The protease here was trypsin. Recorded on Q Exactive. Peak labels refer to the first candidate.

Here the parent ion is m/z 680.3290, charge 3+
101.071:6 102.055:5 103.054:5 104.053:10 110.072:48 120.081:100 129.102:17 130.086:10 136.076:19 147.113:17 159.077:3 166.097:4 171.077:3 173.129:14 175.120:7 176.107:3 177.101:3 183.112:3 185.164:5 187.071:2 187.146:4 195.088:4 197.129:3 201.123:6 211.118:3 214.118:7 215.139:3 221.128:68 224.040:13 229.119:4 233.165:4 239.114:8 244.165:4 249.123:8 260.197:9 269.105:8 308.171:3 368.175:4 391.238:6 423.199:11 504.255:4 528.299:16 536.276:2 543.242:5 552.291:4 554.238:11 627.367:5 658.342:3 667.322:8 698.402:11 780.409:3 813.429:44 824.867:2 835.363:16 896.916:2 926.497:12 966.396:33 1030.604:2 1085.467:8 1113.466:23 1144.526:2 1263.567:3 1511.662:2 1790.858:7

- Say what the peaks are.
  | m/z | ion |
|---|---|
| 147.113 | y1 +K |
| 260.197 | y2 +L |
| 391.238 | y3 +M |
| 528.299 | y4 +H |
| 627.367 | y5 +V |
| 698.402 | y6 +A |
| 813.429 | y7 +D |
| 1790.858 | y15 |
| 249.123 | b2 +TF |
| 835.363 | b7 |
| 966.396 | b8 +M |
| 1113.466 | b9 +F |
| 824.867 | b14(2+) |
| 129.102 | y1-H2O |
| 130.086 | y1-NH3 |
| 221.128 | a2 |
| 1085.467 | a9 |
| 159.077 | int DA-CO |
| 187.071 | int DA |
| 201.123 | int ID-CO |
| 229.119 | int ID |
| 269.105 | int HM |
| 308.171 | int AVH |
| 368.175 | int VHM |
| 423.199 | int DAVH |
| 102.055 | E immonium |
| 104.053 | M immonium |
| 110.072 | H immonium |
| 120.081 | F immonium |

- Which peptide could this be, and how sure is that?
    TFEERGDMFIDAVHMLK, probability 99%